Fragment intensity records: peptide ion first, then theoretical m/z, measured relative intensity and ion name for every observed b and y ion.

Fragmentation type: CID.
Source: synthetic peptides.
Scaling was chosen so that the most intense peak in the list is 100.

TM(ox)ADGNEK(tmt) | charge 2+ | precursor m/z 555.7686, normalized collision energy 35
BEGIN PEAKS
249.090  37 (b2+)
320.127  17 (b3+)
376.276  61 (y1+)
431.727  8 (y6++)
435.154  31 (b4+)
492.176  7 (b5+)
505.318  40 (y2+)
606.219  8 (b6+)
619.361  15 (y3+)
676.383  45 (y4+)
735.261  16 (b7+)
791.410  34 (y5+)
862.447  100 (y6+)
END PEAKS

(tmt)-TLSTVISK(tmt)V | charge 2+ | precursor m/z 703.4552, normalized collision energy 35
BEGIN PEAKS
331.218  24 (b1+)
444.302  22 (b2+)
475.344  14 (y2+)
531.334  22 (b3+)
538.350  14 (y8++)
562.376  51 (y3+)
632.382  30 (b4+)
644.916  100 (b8++)
675.460  63 (y4+)
731.450  39 (b5+)
774.529  25 (y5+)
844.534  35 (b6+)
875.576  28 (y6+)
931.566  13 (b7+)
962.608  49 (y7+)
1075.692  30 (y8+)
END PEAKS

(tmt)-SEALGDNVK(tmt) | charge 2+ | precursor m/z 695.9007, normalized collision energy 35
BEGIN PEAKS
317.202  5 (b1+)
376.276  28 (y1+)
446.245  24 (b2+)
475.344  11 (y2+)
517.282  24 (b3+)
537.803  3 (y8++)
589.387  100 (y3+)
630.366  27 (b4+)
704.414  8 (y4+)
761.435  29 (y5+)
802.414  91 (b6+)
874.520  15 (y6+)
916.457  16 (b7+)
945.557  23 (y7+)
1015.526  16 (b8+)
1074.599  8 (y8+)
END PEAKS

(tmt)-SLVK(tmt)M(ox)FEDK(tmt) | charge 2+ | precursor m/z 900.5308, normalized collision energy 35
BEGIN PEAKS
317.202  5 (b1+)
376.276  100 (y1+)
430.286  8 (b2+)
457.728  1 (y5++)
491.303  16 (y2+)
517.328  1 (b5++)
529.355  11 (b3+)
620.345  6 (y3+)
636.357  3 (y6++)
655.383  5 (b7++)
685.891  2 (y7++)
712.897  29 (b8++)
742.433  4 (y8++)
767.414  11 (y4+)
914.449  3 (y5+)
1033.648  4 (b5+)
1180.716  3 (b6+)
1271.707  6 (y6+)
1309.759  11 (b7+)
1370.775  3 (y7+)
1424.786  47 (b8+)
1483.859  1 (y8+)
END PEAKS